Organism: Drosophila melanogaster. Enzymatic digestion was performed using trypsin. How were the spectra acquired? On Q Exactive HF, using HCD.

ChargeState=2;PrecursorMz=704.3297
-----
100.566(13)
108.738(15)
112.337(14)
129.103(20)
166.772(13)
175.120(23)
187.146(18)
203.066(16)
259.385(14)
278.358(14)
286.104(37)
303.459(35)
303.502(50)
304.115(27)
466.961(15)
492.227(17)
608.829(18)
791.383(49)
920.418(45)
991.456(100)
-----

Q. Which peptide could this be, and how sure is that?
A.
- SDTIAEGLEEESK | 99%

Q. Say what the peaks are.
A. 129.103 -> y1-H2O, 203.066 -> b2, 286.104 -> b3-H2O, 304.115 -> b3, 492.227 -> y4, 791.383 -> y7, 920.418 -> y8, 991.456 -> y9